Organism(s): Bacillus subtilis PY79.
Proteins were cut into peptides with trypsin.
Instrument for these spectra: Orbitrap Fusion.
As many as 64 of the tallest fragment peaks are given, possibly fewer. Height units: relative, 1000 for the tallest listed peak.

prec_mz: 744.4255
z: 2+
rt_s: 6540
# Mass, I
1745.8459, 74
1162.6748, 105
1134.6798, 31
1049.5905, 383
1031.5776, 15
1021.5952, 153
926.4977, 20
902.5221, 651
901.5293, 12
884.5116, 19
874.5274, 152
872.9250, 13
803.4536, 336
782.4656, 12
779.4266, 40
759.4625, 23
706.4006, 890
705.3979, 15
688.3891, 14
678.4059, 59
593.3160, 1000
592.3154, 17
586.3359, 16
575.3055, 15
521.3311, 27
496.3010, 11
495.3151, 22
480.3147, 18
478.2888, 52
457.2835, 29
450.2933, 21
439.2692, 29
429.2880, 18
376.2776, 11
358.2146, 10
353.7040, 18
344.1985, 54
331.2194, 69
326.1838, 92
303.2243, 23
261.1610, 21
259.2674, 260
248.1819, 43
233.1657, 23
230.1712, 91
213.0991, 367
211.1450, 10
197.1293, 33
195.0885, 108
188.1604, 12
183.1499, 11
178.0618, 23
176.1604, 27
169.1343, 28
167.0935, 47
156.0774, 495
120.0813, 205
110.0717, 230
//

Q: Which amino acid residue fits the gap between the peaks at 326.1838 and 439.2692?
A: The distance between the peaks is 113.0854, which fits the residue mass of leucine or isoleucine (L/I), 113.0841.

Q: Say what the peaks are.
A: y1 = 156.08, y2 = 213.10, y3 = 326.18, y4 = 439.27, y5 = 586.34, y7 = 782.47, b1 = 331.22, b2 = 478.29, b3 = 593.32, b4 = 706.40, b5 = 803.45, b6 = 902.52, b7 = 1049.59, b8 = 1162.67, y2-H2O = 195.09, b3-H2O = 575.31, b4-H2O = 688.39, b6-H2O = 884.51, b7-H2O = 1031.58, a1 = 303.22, a2 = 450.29, a4 = 678.41, a6 = 874.53, a7 = 1021.60, a8 = 1134.68, internal PV-CO = 169.13, internal LP-CO = 183.15, internal PV = 197.13, internal LP = 211.15, internal FL-CO = 233.17, internal FL = 261.16, internal PVF = 344.20, internal LPVF = 457.28, H immonium = 110.07, F immonium = 120.08, tag ion = 230.17

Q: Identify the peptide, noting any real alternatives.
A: [TMT6plex]-TFDLPVFLLGH
Chance of being right: 99%